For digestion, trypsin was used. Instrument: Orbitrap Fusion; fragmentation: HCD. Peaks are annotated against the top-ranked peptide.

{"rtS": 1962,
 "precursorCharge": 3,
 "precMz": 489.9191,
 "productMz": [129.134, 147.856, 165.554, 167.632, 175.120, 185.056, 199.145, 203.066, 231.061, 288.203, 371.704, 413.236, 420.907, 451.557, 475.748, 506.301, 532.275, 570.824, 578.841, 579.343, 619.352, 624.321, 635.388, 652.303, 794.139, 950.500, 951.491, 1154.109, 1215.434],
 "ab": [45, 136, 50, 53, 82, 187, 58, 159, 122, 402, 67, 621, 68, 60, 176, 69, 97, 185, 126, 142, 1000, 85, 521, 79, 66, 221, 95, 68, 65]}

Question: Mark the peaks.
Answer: y1 (175.120) | a2 (203.066) | b2 (231.061) | y2 (288.203) | y6++ (371.704) | y10+++ (413.236) | y8++ (506.301) | y4 (532.275) | y9++ (570.824) | y10++ (619.352)

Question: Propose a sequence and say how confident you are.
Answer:
#1 DDPERLPLEDLR (prob. 99%)